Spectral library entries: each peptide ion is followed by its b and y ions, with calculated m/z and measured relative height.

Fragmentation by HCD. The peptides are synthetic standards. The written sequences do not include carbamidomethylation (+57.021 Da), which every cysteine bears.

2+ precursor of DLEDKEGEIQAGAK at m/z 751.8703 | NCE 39
(147.113, 729) = y1
(218.150, 350) = y2
(229.118, 869) = b2
(275.171, 779) = y3
(346.208, 999) = y4
(358.161, 200) = b3
(473.188, 80) = b4
(474.267, 350) = y5
(515.780, 70) = y10 2+
(573.293, 30) = y11 2+
(579.270, 20) = b10 2+
(587.351, 310) = y6
(601.283, 40) = b5
(716.394, 60) = y7
(730.325, 160) = b6
(773.415, 579) = y8
(787.347, 50) = b7
(902.458, 410) = y9
(916.389, 170) = b8
(1029.474, 50) = b9
(1030.553, 130) = y10
(1145.580, 110) = y11
(1274.622, 40) = y12

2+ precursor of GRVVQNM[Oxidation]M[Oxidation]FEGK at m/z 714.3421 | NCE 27
(147.113, 250) = y1
(204.134, 999) = y2
(333.177, 250) = y3
(540.325, 250) = b5
(1224.550, 500) = b10

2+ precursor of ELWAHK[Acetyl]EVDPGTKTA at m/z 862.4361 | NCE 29
(191.103, 20) = y2
(243.134, 30) = b2
(319.198, 120) = y3
(420.245, 20) = y4
(429.213, 50) = b3
(477.267, 10) = y5
(500.250, 40) = b4
(574.320, 999) = y6
(612.815, 50) = y11 2+
(637.309, 100) = b5
(689.346, 70) = y7
(741.373, 40) = y13 2+
(788.415, 20) = y8
(807.415, 140) = b6
(817.912, 60) = b14 2+
(917.457, 40) = y9
(936.457, 100) = b7
(1035.526, 100) = b8
(1087.563, 50) = y10
(1150.553, 649) = b9
(1224.622, 70) = y11
(1295.659, 30) = y12
(1304.627, 20) = b11
(1405.675, 40) = b12

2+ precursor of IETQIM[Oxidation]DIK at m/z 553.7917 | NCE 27
(147.113, 90) = y1
(243.134, 609) = b2
(260.197, 180) = y2
(344.182, 60) = b3
(375.224, 60) = y3
(382.205, 20) = y6 2+
(432.728, 150) = y7 2+
(472.240, 40) = b4
(497.250, 10) = y8 2+
(522.259, 170) = y4
(585.324, 20) = b5
(635.343, 240) = y5
(763.402, 130) = y6
(847.387, 40) = b7
(864.450, 999) = y7
(993.492, 260) = y8

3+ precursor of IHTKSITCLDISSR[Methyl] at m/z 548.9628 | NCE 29
(189.135, 90) = y1
(251.150, 420) = b2
(276.167, 30) = y2
(352.198, 20) = b3
(363.199, 420) = y3
(432.716, 80) = y7 2+
(471.247, 150) = b8 2+
(476.283, 410) = y4
(527.789, 90) = b9 2+
(539.782, 100) = y9 2+
(585.303, 250) = b10 2+
(591.310, 999) = y5
(647.345, 40) = y11 2+
(680.409, 80) = b6
(697.869, 659) = y12 2+
(704.394, 460) = y6
(766.398, 170) = y13 2+
(864.424, 220) = y7
(941.487, 80) = b8
(965.472, 190) = y8
(1165.588, 140) = y10
(1169.598, 50) = b10